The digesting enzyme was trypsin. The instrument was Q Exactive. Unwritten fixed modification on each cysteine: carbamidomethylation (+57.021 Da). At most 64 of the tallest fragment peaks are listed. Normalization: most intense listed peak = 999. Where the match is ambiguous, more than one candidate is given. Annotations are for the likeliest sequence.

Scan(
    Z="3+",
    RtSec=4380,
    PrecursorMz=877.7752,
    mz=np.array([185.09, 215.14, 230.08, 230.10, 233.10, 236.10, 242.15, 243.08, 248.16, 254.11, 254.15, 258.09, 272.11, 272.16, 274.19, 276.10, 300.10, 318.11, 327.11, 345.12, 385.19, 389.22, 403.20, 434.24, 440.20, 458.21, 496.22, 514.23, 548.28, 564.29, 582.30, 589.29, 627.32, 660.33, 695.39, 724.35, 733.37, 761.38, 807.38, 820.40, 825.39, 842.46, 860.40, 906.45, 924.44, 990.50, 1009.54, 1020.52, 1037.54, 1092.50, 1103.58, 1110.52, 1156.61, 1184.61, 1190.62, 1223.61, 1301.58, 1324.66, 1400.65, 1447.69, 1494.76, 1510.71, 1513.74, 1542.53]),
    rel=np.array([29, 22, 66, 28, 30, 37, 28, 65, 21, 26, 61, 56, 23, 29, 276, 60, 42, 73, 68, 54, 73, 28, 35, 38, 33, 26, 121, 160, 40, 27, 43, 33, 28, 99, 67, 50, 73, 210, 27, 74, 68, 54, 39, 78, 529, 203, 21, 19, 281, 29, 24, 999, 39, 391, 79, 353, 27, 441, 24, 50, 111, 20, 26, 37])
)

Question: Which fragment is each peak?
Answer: 230.08 b2, 248.16 y2, 327.11 internal PCS-H2O, 345.12 internal PCS, 434.24 y3, 458.21 internal PCSL, 548.28 y4, 582.30 internal PFHTV, 695.39 internal PFHTVI, 724.35 b6, 733.37 y6, 807.38 b7-H2O, 820.40 y7, 825.39 b7, 860.40 y8-NH3, 990.50 y9, 1020.52 b9-NH3, 1037.54 b9, 1103.58 y10, 1156.61 a10, 1184.61 b10, 1190.62 y11, 1447.69 y13, 1510.71 b13-H2O

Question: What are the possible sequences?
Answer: DNIPFHTVIFPCSLIGSGQNWTK
Chance of being right: 99%
Probably mixed in: EMGLTIWYTAAEDVR, charge 2, m/z 877.93; its peaks: 274.19 y2, 318.11 b3, 389.22 y3, 589.29 y5, 660.33 y6, 761.38 y7, 924.44 y8, 1110.52 y9, 1223.61 y10, 1324.66 y11, 1494.76 y13